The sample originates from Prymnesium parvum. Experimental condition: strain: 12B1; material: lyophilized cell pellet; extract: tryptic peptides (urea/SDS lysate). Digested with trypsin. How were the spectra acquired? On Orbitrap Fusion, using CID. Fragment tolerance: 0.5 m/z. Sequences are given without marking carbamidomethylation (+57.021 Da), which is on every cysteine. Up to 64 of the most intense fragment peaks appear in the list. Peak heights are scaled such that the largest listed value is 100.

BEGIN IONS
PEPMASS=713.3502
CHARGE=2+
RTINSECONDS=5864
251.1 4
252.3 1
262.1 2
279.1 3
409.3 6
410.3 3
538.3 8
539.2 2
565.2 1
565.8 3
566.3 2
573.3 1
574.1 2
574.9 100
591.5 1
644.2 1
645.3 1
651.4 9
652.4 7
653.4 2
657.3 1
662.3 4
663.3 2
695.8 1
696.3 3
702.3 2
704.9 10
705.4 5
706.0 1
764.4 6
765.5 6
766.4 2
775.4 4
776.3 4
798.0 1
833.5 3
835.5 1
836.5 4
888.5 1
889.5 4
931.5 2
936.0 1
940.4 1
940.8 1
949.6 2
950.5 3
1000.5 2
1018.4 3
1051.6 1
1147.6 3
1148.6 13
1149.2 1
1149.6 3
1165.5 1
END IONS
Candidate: DYPTNAILEFSR [99%]
Monoisotopic mass: 1424.6936 Da | Share of listed intensity explained: 18% | Backbone bonds with an ion: 5 of 11 | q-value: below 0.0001 | Species: Prymnesium parvum | Precursor neutral mass: 1424.686 Da
Assigned peaks:
409.3 → y3
538.3 → y4
651.4 → y5
764.4 → y6
279.1 → b2
662.3 → b6
775.4 → b7
888.5 → b8
251.1 → a2
539.2 → y4+i
663.3 → b6+i